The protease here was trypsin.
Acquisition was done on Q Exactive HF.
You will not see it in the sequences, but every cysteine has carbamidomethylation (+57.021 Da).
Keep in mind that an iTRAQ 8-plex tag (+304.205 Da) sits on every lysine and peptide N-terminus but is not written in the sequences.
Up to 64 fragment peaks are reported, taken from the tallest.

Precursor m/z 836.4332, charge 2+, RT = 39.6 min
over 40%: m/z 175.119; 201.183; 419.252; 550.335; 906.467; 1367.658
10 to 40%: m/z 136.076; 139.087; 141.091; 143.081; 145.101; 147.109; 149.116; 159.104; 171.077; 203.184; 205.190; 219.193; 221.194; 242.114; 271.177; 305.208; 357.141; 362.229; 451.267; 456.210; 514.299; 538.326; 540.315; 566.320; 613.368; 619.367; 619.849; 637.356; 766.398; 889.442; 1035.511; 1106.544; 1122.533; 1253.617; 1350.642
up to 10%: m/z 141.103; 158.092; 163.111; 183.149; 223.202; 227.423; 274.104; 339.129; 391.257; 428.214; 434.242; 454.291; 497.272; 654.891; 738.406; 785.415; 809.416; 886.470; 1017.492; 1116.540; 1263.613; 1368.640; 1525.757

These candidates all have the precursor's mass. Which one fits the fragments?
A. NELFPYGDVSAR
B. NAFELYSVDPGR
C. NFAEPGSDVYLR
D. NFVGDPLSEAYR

Chosen: C (NFAEPGSDVYLR). Ion matches (b and y): 3 for A, 7 for B, 13 for C and 5 for D.

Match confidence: 99%
Peak assignments: 136.076 is imm. Y, 158.092 is y1-NH3, 175.119 is y1, 242.114 is int PGS, 271.177 is y2-NH3, 357.141 is int PGSD, 391.257 is a1, 419.252 is b1, 434.242 is y3-NH3, 451.267 is y3, 456.210 is int PGSDV, 538.326 is a2, 550.335 is y4, 566.320 is b2, 637.356 is b3, 738.406 is a4, 766.398 is b4, 809.416 is y7, 889.442 is y8-NH3, 906.467 is y8, 1017.492 is y9-H2O, 1035.511 is y9, 1106.544 is y10, 1122.533 is b8, 1253.617 is y11, 1367.658 is b10-NH3